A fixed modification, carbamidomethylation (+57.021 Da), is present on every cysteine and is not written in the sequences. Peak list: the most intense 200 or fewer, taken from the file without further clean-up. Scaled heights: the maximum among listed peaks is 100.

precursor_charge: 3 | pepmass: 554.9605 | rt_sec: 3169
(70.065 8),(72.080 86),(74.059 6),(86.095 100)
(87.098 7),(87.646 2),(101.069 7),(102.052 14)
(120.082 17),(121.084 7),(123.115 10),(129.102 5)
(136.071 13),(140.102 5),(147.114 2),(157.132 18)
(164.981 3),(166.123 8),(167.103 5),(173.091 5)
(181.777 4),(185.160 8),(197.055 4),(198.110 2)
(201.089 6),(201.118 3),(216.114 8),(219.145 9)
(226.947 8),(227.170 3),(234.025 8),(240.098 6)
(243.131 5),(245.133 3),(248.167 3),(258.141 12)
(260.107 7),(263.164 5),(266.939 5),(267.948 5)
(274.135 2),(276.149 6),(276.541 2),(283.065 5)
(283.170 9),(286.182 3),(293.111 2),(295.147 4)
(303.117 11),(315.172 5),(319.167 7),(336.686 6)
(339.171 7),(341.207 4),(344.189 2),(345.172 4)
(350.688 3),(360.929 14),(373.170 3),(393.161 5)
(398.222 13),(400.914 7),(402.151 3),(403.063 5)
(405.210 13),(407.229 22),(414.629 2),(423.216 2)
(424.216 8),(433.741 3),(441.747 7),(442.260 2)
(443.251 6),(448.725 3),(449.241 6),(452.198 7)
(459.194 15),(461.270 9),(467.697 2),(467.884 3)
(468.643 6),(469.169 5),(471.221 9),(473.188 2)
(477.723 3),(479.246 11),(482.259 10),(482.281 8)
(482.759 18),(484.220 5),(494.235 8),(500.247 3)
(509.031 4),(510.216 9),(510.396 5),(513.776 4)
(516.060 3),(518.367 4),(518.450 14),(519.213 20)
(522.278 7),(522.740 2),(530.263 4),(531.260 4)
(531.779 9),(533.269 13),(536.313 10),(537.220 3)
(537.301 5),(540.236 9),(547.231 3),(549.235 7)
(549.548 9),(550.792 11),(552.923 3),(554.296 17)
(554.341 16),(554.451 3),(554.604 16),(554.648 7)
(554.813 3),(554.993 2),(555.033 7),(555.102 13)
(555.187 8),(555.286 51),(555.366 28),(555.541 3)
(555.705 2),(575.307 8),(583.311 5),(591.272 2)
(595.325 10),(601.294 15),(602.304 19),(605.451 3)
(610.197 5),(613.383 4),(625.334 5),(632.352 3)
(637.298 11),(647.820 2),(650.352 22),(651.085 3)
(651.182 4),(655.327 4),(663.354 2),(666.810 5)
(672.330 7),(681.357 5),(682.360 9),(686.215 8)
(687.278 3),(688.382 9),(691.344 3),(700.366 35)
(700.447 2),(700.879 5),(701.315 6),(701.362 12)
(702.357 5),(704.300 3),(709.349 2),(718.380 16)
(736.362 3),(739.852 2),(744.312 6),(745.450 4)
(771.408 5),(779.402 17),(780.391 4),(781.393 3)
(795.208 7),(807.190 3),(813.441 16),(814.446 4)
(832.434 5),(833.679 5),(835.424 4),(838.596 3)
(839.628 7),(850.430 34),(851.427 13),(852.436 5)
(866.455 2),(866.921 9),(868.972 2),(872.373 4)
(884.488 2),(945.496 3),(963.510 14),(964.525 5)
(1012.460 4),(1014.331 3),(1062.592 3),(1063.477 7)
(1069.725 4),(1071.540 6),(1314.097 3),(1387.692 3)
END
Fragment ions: V immonium 72.080, y1^2 74.059, L/I immonium 86.095, L/I immonium 13C 87.098, F immonium 120.082, y1-H2O 129.102, y1 147.114, internal AE-CO 173.091, internal AE 201.089, y2-H2O 258.141, b3 315.172, b8^2 350.688, b9-H2O^2 398.222, y3-H2O 405.210, b9^2 407.229, y3 423.216, b10-H2O^2 433.741, y8^2 482.259, b6 530.263, b7 601.294, y5-H2O 632.352, y5 650.352, b8-H2O 682.360, b8 700.366, y6 779.402, b9 813.441, b9 13C 814.446, y7-H2O 832.434, y7 850.430, y7 13C 851.427, y7 13C2 852.436, b10 884.488, y8-H2O 945.496, y8 963.510, y9 1062.592
Possible sequences:
* KADGTGAVIAEQVFEK	0.90
Modifications: none | Formula: C73H119N19O25 | Calculated mass: 1661.8625 Da | Mass error: -1.7 ppm | Intensity explained: 33% | Backbone bonds with an ion: 9 of 15 | Measured neutral mass: 1661.860 Da

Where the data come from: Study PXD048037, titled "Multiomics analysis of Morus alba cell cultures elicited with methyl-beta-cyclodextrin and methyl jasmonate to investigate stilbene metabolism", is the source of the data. The sample derives from Morus alba. Lyophilized cells washed, phenol protein extraction, methanol/ammonium acetate precipitation, trypsin digestion, C18 cleanup; Agilent 1290 UHPLC with AdvanceBio Peptide mapping column, 3-40% ACN gradient, 6550 iFunnel Q-TOF, Auto MS/MS top 20, label-free. Enzymatic digestion was performed using trypsin. Spectra from 6550 iFunnel Q-TOF LC/MS, fragmentation method CID.